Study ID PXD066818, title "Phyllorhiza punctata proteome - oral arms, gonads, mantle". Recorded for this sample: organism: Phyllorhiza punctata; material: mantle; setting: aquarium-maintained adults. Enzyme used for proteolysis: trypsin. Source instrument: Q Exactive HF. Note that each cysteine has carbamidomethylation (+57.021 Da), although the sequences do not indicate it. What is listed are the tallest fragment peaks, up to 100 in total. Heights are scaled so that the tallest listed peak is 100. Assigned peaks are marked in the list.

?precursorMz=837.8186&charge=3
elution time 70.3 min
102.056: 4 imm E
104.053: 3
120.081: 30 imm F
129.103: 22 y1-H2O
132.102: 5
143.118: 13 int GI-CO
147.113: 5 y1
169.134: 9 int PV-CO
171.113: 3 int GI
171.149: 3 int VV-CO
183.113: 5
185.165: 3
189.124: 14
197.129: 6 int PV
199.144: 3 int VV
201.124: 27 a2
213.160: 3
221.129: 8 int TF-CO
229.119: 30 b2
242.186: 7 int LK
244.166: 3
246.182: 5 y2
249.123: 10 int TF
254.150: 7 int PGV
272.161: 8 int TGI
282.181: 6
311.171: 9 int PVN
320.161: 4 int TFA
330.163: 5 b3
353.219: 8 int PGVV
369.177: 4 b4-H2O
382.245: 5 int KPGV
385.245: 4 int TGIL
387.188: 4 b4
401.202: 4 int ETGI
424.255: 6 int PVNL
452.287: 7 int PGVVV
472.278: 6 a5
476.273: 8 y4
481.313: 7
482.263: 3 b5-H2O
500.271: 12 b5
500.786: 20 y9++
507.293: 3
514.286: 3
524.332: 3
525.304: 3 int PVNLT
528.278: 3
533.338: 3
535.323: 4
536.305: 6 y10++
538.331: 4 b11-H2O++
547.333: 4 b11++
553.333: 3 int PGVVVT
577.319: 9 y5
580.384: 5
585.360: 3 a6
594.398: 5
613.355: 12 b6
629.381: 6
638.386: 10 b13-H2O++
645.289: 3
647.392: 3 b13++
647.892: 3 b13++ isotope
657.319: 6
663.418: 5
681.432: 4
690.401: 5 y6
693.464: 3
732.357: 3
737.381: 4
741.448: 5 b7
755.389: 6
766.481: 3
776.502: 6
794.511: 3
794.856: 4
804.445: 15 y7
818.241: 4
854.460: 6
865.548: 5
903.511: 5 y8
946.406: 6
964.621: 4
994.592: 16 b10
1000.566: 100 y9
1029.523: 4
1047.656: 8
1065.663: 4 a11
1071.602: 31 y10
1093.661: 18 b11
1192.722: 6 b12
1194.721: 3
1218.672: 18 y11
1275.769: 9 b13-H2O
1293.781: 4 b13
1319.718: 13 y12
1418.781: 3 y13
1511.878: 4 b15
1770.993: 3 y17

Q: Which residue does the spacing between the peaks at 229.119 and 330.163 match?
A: The difference is 101.044, which corresponds to threonine (T), residue mass 101.048.

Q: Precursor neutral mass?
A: From (m/z − 1.00728) × 3 we get 2510.434 Da.

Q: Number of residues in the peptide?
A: A total of 24 residues.

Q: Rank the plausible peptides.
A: {"VETGILKPGVVVTFAPVNLTTEVK": "99%"}

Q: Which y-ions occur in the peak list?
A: y1, y2, y4, y5, y6, y7, y8, y9, y10, y11, y12, y13 and y17.

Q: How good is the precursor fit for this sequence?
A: The computed m/z is 837.8193; the error is therefore -0.8 ppm.

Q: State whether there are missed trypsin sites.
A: Missed sites: 0.